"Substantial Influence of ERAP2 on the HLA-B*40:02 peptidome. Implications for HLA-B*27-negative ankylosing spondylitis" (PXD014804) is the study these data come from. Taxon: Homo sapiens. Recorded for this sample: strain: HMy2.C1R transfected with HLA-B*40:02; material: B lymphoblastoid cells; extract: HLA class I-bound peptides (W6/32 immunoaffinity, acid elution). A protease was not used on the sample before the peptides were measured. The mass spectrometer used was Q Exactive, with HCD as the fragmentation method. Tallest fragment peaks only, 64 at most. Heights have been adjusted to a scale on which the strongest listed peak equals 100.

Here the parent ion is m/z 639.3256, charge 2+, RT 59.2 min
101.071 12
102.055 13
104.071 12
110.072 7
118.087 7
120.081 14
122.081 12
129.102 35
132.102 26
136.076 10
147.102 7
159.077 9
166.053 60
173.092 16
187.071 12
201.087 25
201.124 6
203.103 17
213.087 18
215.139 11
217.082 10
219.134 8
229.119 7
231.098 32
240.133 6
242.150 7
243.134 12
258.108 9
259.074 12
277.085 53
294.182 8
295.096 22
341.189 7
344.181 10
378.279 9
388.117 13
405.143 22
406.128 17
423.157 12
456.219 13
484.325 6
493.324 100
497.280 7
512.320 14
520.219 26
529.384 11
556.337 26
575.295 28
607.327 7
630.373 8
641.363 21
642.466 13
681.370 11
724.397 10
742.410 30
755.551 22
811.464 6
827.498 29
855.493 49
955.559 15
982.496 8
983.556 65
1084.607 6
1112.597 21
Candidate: RELIETIQEM[+15.9949]
Reliability: high
Formula: C53H92N14O20S
Precursor mass error: +2.6 ppm
Share of listed intensity explained: 45%
Bond coverage: 6 of 9
Protein: Uncharacterized protein C20orf96 (C20orf96, Q9NUD7)
Location: 127-136
Species: Homo sapiens
Precursor neutral mass: 1276.637 Da
Interpreted peaks: {"imm(Q)": 101.07, "imm(E)": 102.06, "y1": 166.05, "y2-64": 231.10, "y2-18": 277.09, "y2": 295.10, "internal-IET": 344.18, "y3-18": 405.14, "y3-17": 406.13, "y3": 423.16, "a4": 484.33, "b4": 512.32, "parent-64^2": 607.33, "b5": 641.36, "b6-18": 724.40, "b6": 742.41, "a7": 827.50, "b7": 855.49, "a8": 955.56, "b8": 983.56, "a9": 1084.61, "b9": 1112.60}